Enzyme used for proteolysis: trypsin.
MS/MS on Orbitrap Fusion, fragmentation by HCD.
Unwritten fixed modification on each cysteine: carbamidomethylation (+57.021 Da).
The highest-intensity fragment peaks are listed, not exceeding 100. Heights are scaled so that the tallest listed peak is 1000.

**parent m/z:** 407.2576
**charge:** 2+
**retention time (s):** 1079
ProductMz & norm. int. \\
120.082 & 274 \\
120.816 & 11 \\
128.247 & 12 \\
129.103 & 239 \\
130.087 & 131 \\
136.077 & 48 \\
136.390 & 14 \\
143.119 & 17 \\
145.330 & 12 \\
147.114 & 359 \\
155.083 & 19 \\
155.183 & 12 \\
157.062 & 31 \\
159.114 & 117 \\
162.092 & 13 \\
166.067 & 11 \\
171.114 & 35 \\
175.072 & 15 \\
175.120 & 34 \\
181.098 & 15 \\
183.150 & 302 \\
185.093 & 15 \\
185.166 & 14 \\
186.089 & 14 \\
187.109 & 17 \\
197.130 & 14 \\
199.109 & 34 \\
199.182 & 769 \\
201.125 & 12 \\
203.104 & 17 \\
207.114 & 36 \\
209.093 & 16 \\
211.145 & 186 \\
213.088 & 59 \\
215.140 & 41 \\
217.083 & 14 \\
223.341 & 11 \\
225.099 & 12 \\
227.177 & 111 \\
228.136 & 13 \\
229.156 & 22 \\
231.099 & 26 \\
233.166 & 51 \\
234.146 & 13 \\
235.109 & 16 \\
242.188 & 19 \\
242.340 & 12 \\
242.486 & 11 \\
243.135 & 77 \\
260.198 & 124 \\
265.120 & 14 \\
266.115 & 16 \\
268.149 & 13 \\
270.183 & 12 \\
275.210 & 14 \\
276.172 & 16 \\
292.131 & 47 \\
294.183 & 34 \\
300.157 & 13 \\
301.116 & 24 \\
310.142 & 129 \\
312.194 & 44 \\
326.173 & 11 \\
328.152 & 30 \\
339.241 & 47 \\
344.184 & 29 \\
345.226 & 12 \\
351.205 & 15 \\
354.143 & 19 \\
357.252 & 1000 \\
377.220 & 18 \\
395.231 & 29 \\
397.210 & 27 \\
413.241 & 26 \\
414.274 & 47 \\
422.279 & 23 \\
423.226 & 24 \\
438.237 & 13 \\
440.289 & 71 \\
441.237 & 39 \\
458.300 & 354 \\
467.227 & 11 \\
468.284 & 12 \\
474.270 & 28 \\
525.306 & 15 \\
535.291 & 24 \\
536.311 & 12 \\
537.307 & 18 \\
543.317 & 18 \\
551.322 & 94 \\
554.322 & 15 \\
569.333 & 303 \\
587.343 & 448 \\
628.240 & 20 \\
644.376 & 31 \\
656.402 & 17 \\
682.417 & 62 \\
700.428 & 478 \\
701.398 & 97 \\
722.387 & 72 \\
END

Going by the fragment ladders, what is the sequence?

Charge 2+ and m/z 407.2576 put the neutral mass of the precursor at 812.501 Da.

y series | from C-terminus | start H2O + H+ (19.018):
y1 147.114: +128.096 = K
y2 260.198: +113.084 = L/I
y3 357.252: +97.054 = P
y4 458.300: +101.048 = T
y5 587.343: +129.043 = E
y6 700.428: +113.085 = L/I
The whole peptide (MH+) lies 113.08 above the last y ion, matching L/I

Take a proton (1.007) as the start and read the b series from the N-terminus:
b2 227.177: +226.170 = tentatively L/I + L/I
b ion 554.322: +327.145 = an open gap
End of the b ladder to MH+ - H2O: 241.18 = possibly K + L/I (order not shown)

The peptide assignment is IIETPIK, for which the calculated mass is 812.501 Da. These steps cannot tell L from I.

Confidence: confident, 99%
Annotation: 147.114: y1, 260.198: y2, 357.252: y3, 458.300: y4, 587.343: y5, 700.428: y6, 227.177: b2, 554.322: b5, 129.103: y1-H2O, 130.087: y1-NH3, 242.188: y2-H2O, 339.241: y3-H2O, 440.289: y4-H2O, 569.333: y5-H2O, 682.417: y6-H2O, 536.311: b5-H2O, 199.182: a2, 171.114: internal TP-CO, 181.098: internal TP-H2O, 183.150: internal PI-CO, 199.109: internal TP, 203.104: internal ET-CO, 211.145: internal PI, 213.088: internal ET-H2O, 215.140: internal IE-CO, 231.099: internal ET, 243.135: internal IE, 294.183: internal TPI-H2O, 310.142: internal ETP-H2O, 312.194: internal TPI, 326.173: internal IET-H2O, 328.152: internal ETP, 344.184: internal IET, 441.237: internal IETP